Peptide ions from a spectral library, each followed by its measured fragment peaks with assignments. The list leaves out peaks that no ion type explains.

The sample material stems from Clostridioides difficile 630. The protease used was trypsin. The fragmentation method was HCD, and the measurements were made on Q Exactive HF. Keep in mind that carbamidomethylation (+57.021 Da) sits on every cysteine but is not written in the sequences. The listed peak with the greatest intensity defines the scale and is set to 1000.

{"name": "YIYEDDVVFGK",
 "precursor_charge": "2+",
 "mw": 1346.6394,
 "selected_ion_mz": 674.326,
 "mass_to_charge": [120.08, 129.10, 130.09, 136.08, 147.11, 204.13, 249.16, 265.12, 277.15, 293.11, 330.13, 351.20, 408.14, 429.20, 450.27, 459.17, 523.17, 549.34, 664.36, 779.40, 908.44, 1071.50],
 "I": [29, 106, 35, 1000, 46, 123, 819, 62, 144, 69, 44, 275, 32, 38, 143, 43, 69, 45, 38, 124, 105, 292],
 "label": ["F immonium", "y1-H2O", "y1-NH3", "Y immonium", "y1", "y2", "a2", "internal YE-CO", "b2", "internal YE", "internal DDV", "y3", "internal YED", "internal DDVV", "y4", "internal EDDV", "internal YEDD", "y5", "y6", "y7", "y8", "y9"]}
Match probability: 0.99

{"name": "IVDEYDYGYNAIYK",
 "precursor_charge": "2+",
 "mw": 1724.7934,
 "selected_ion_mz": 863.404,
 "mass_to_charge": [129.10, 130.09, 136.08, 147.11, 185.17, 213.16, 215.10, 217.08, 245.08, 279.10, 299.17, 310.18, 328.19, 335.14, 344.15, 406.17, 408.14, 423.26, 429.23, 442.16, 457.23, 494.30, 523.17, 608.34, 771.40, 828.43, 991.49, 1106.52, 1269.58, 1398.62, 1513.65],
 "I": [63, 68, 277, 149, 1000, 336, 82, 110, 324, 70, 61, 240, 318, 61, 104, 133, 137, 100, 62, 34, 106, 76, 75, 162, 90, 368, 294, 347, 195, 64, 288],
 "label": ["y1-H2O", "y1-NH3", "Y immonium", "y1", "a2", "b2", "internal VD", "internal DE-CO", "internal DE", "internal YD", "internal NAI", "y2", "b3", "internal GYN", "internal VDE", "internal GYNA", "internal DEY", "y3", "a4", "internal YDY", "b4", "y4", "internal DEYD", "y5", "y6", "y7", "y8", "y9", "y10", "y11", "y12"]}
Match probability: 0.99

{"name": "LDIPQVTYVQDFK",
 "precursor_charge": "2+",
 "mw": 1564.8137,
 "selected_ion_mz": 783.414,
 "mass_to_charge": [101.07, 120.08, 129.10, 130.09, 136.08, 147.11, 198.12, 201.12, 226.12, 228.13, 229.12, 244.09, 294.18, 325.19, 364.19, 409.21, 426.24, 519.26, 520.25, 537.27, 555.28, 589.30, 604.30, 612.82, 636.33, 688.36, 799.40, 900.45, 999.51, 1110.54, 1224.63],
 "I": [37, 80, 126, 115, 47, 138, 180, 169, 1000, 43, 345, 41, 412, 346, 38, 152, 79, 46, 109, 258, 47, 82, 213, 496, 268, 36, 245, 744, 763, 160, 671],
 "label": ["Q immonium", "F immonium", "y1-H2O", "y1-NH3", "Y immonium", "y1", "internal PQ-CO", "a2", "internal PQ", "internal QV", "b2", "internal QD", "y2", "internal PQV", "internal VTY", "y3", "internal PQVT", "y4-H2O", "y4-NH3", "y4", "y9-H2O++", "internal PQVTY", "y10-NH3++", "y10++", "y5", "internal PQVTYV", "y6", "y7", "y8", "y9-NH3", "y10"]}
Match probability: 0.99